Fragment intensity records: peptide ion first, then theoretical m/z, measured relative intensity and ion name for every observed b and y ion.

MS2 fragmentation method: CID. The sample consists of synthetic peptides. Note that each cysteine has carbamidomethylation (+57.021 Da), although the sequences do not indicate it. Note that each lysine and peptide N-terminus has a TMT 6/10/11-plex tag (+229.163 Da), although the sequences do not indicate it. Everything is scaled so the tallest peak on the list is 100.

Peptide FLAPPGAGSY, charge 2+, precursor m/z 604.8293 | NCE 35
-----
- [182.081]=2.0 [y1]
- [269.113]=3.0 [y2]
- [326.135]=6.0 [y3]
- [377.239]=1.0 [b1]
- [397.172]=1.0 [y4]
- [490.323]=9.0 [b2]
- [551.246]=3.0 [y6]
- [561.360]=100.0 [b3]
- [648.299]=94.0 [y7]
- [658.413]=3.0 [b4]
- [719.336]=4.0 [y8]
- [812.487]=3.0 [b6]
- [883.524]=15.0 [b7]
- [940.545]=6.0 [b8]
- [1027.577]=2.0 [b9]
-----

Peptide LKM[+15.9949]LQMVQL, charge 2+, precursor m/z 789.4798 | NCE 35
-----
- [343.254]=12.0 [b1]
- [544.849]=32.0 [b5++]
- [610.369]=56.0 [b6++]
- [659.903]=88.0 [b7++]
- [700.512]=8.0 [b2]
- [723.932]=100.0 [b8++]
- [1088.690]=4.0 [b5]
- [1219.731]=4.0 [b6]
- [1318.799]=12.0 [b7]
-----

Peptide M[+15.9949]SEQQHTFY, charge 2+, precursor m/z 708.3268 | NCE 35
-----
- [329.150]=1.0 [y2]
- [377.206]=2.0 [b1]
- [430.197]=2.0 [y3]
- [493.732]=36.0 [b6++]
- [544.256]=100.0 [b7++]
- [567.256]=9.0 [y4]
- [593.280]=7.0 [b3]
- [617.790]=71.0 [b8++]
- [695.315]=1.0 [y5]
- [721.339]=7.0 [b4]
- [823.373]=2.0 [y6]
- [849.397]=33.0 [b5]
- [986.456]=12.0 [b6]
- [1039.448]=1.0 [y8]
- [1087.504]=1.0 [b7]
-----

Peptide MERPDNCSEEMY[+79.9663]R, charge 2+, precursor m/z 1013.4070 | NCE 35
-----
- [361.211]=3.0 [b1]
- [490.253]=10.0 [b2]
- [549.189]=5.0 [y3]
- [566.758]=1.0 [b7++]
- [646.354]=15.0 [b3]
- [674.795]=2.0 [b9++]
- [678.232]=3.0 [y4]
- [739.316]=4.0 [b10++]
- [743.407]=1.0 [b4]
- [768.784]=3.0 [y11++]
- [804.836]=3.0 [b11++]
- [807.274]=2.0 [y5]
- [833.305]=2.0 [y12++]
- [858.434]=100.0 [b5]
- [894.306]=14.0 [y6]
- [926.351]=10.0 [b12++]
- [972.477]=9.0 [b6]
- [1054.337]=3.0 [y7]
- [1132.508]=2.0 [b7]
- [1168.380]=58.0 [y8]
- [1283.407]=2.0 [y9]
- [1348.582]=13.0 [b9]
- [1380.460]=12.0 [y10]
- [1477.625]=7.0 [b10]
- [1536.561]=4.0 [y11]
- [1608.665]=2.0 [b11]
- [1851.695]=3.0 [b12]
-----

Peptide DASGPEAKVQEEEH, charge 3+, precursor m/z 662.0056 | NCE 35
-----
- [285.119]=2.0 [y2]
- [345.197]=3.0 [b1]
- [414.162]=2.0 [y3]
- [416.234]=1.0 [b2]
- [503.266]=2.0 [b3]
- [543.205]=2.0 [y4]
- [560.288]=4.0 [b4]
- [564.298]=1.0 [y7++]
- [599.817]=5.0 [y8++]
- [607.843]=31.0 [b8++]
- [712.865]=2.0 [y10++]
- [721.406]=19.0 [b10++]
- [741.375]=1.0 [y11++]
- [770.332]=3.0 [y6]
- [784.891]=3.0 [y12++]
- [786.383]=29.0 [b6]
- [820.410]=3.0 [y13++]
- [850.449]=43.0 [b12++]
- [857.420]=1.0 [b7]
- [914.970]=100.0 [b13++]
-----

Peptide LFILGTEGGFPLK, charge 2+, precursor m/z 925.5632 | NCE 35
-----
- [343.254]=24.0 [b1]
- [376.276]=34.0 [y1]
- [489.360]=9.0 [y2]
- [490.323]=59.0 [b2]
- [586.413]=97.0 [y3]
- [603.407]=77.0 [b3]
- [716.491]=72.0 [b4]
- [733.481]=17.0 [y4]
- [754.440]=1.0 [y12++]
- [773.512]=27.0 [b5]
- [790.502]=19.0 [y5]
- [847.524]=77.0 [y6]
- [874.560]=25.0 [b6]
- [976.567]=26.0 [y7]
- [1003.603]=43.0 [b7]
- [1060.624]=15.0 [b8]
- [1077.614]=23.0 [y8]
- [1117.646]=24.0 [b9]
- [1134.636]=100.0 [y9]
- [1247.720]=63.0 [y10]
- [1264.714]=61.0 [b10]
- [1360.804]=23.0 [y11]
- [1361.767]=12.0 [b11]
- [1474.851]=14.0 [b12]
- [1507.872]=27.0 [y12]
-----

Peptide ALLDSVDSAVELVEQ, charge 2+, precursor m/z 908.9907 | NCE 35
-----
- [276.119]=12.9 [y2]
- [301.207]=3.2 [b1]
- [375.187]=9.7 [y3]
- [414.291]=6.5 [b2]
- [488.271]=6.5 [y4]
- [527.375]=6.5 [b3]
- [617.314]=19.4 [y5]
- [642.402]=12.9 [b4]
- [716.383]=12.9 [y6]
- [729.434]=19.4 [b5]
- [787.420]=19.4 [y7]
- [828.503]=58.1 [b6]
- [874.452]=9.7 [y8]
- [943.530]=12.9 [b7]
- [989.479]=12.9 [y9]
- [1030.562]=9.7 [b8]
- [1101.599]=29.0 [b9]
- [1175.579]=3.2 [y11]
- [1200.667]=54.8 [b10]
- [1290.606]=3.2 [y12]
- [1329.710]=35.5 [b11]
- [1442.794]=38.7 [b12]
- [1516.774]=3.2 [y14]
- [1541.862]=100.0 [b13]
- [1670.905]=12.9 [b14]
-----

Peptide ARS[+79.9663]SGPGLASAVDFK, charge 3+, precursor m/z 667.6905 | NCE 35
-----
- [229.158]=3.0 [b2++]
- [262.176]=1.0 [y2++]
- [301.207]=5.0 [b1]
- [312.657]=5.0 [b3++]
- [356.173]=2.0 [b4++]
- [369.223]=3.0 [y4++]
- [376.276]=51.0 [y1]
- [384.684]=7.0 [b5++]
- [404.742]=3.0 [y5++]
- [433.210]=5.0 [b6++]
- [448.258]=3.0 [y6++]
- [457.308]=5.0 [b2]
- [461.721]=19.0 [b7++]
- [483.777]=4.0 [y7++]
- [518.263]=58.0 [b8++]
- [523.344]=99.0 [y2]
- [540.319]=8.0 [y8++]
- [553.781]=88.0 [b9++]
- [568.829]=7.0 [y9++]
- [597.297]=15.0 [b10++]
- [617.356]=32.0 [y10++]
- [624.307]=86.0 [b3]
- [632.816]=41.0 [b11++]
- [638.371]=94.0 [y3]
- [645.866]=34.0 [y11++]
- [682.350]=46.0 [b12++]
- [689.382]=10.0 [y12++]
- [711.339]=5.0 [b4]
- [737.440]=62.0 [y4]
- [739.864]=100.0 [b13++]
- [768.360]=13.0 [b5]
- [772.882]=4.0 [y13++]
- [808.477]=34.0 [y5]
- [813.398]=19.0 [b14++]
- [850.932]=4.0 [y14++]
- [865.413]=8.0 [b6]
- [895.509]=48.0 [y6]
- [922.435]=32.0 [b7]
- [966.546]=28.0 [y7]
- [1035.519]=3.0 [b8]
- [1079.630]=6.0 [y8]
- [1106.556]=5.0 [b9]
- [1136.651]=2.0 [y9]
- [1233.704]=3.0 [y10]
- [1290.725]=1.0 [y11]
- [1377.758]=2.0 [y12]
-----

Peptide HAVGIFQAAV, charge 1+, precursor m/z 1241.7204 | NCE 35
-----
- [367.229]=4.0 [b1]
- [438.266]=12.0 [b2]
- [537.335]=19.0 [b3]
- [594.356]=17.0 [b4]
- [707.440]=34.0 [b5]
- [804.461]=1.0 [y8]
- [854.509]=24.0 [b6]
- [875.499]=2.0 [y9]
- [982.567]=47.0 [b7]
- [1053.604]=61.0 [b8]
- [1124.641]=100.0 [b9]
-----

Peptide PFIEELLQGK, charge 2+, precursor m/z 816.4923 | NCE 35
-----
- [376.276]=18.0 [y1]
- [433.297]=60.0 [y2]
- [474.291]=56.0 [b2]
- [561.356]=58.0 [y3]
- [587.375]=50.0 [b3]
- [653.384]=1.0 [y9++]
- [674.440]=71.0 [y4]
- [716.418]=78.0 [b4]
- [787.524]=68.0 [y5]
- [845.461]=95.0 [b5]
- [916.567]=66.0 [y6]
- [958.545]=100.0 [b6]
- [1045.609]=86.0 [y7]
- [1071.629]=77.0 [b7]
- [1158.693]=36.0 [y8]
- [1199.687]=53.0 [b8]
- [1256.709]=14.0 [b9]
- [1305.762]=14.0 [y9]
-----

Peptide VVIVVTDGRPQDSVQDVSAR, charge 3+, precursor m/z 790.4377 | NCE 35
-----
- [329.239]=9.0 [b1]
- [333.188]=1.0 [y3]
- [428.307]=10.0 [b2]
- [432.257]=33.0 [y4]
- [541.391]=11.0 [b3]
- [547.283]=2.0 [y5]
- [584.866]=16.0 [b9++]
- [601.294]=6.0 [y11++]
- [633.393]=2.0 [b10++]
- [640.460]=15.0 [b4]
- [675.342]=3.0 [y6]
- [679.345]=1.0 [y12++]
- [697.422]=3.0 [b11++]
- [707.855]=100.0 [y13++]
- [739.528]=12.0 [b5]
- [754.935]=71.0 [b12++]
- [765.369]=3.0 [y14++]
- [774.410]=6.0 [y7]
- [798.451]=2.0 [b13++]
- [815.893]=2.0 [y15++]
- [840.576]=4.0 [b6]
- [847.986]=3.0 [b14++]
- [861.442]=33.0 [y8]
- [865.427]=4.0 [y16++]
- [912.015]=4.0 [b15++]
- [914.961]=5.0 [y17++]
- [955.603]=43.0 [b7]
- [969.528]=29.0 [b16++]
- [971.503]=13.0 [y18++]
- [976.469]=3.0 [y9]
- [1012.624]=2.0 [b8]
- [1019.063]=5.0 [b17++]
- [1021.037]=12.0 [y19++]
- [1062.578]=4.0 [b18++]
- [1098.097]=4.0 [b19++]
- [1168.725]=1.0 [b9]
- [1201.581]=12.0 [y11]
-----

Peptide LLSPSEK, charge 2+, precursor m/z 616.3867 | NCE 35
-----
- [343.254]=61.0 [b1]
- [345.205]=2.0 [y4++]
- [376.276]=30.0 [y1]
- [456.338]=57.0 [b2]
- [505.318]=8.0 [y2]
- [543.370]=63.0 [b3]
- [592.350]=10.0 [y3]
- [689.403]=100.0 [y4]
- [727.455]=4.0 [b5]
- [776.435]=78.0 [y5]
- [856.498]=17.0 [b6]
- [889.519]=61.0 [y6]
-----

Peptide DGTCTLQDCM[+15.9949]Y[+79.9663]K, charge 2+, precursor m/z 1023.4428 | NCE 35
-----
- [345.197]=15.0 [b1]
- [376.276]=11.0 [y1]
- [402.219]=1.0 [b2]
- [503.266]=3.0 [b3]
- [585.232]=1.0 [y6++]
- [619.305]=2.0 [y2]
- [663.297]=3.0 [b4]
- [764.345]=6.0 [b5]
- [851.348]=5.0 [y11++]
- [877.429]=11.0 [b6]
- [926.371]=17.0 [y4]
- [1005.487]=100.0 [b7]
- [1041.398]=7.0 [y5]
- [1120.514]=40.0 [b8]
- [1280.545]=2.0 [b9]
- [1282.541]=4.0 [y7]
- [1383.589]=2.0 [y8]
- [1427.580]=1.0 [b10]
- [1543.619]=2.0 [y9]
- [1670.610]=3.0 [b11]
- [1701.688]=14.0 [y11]
-----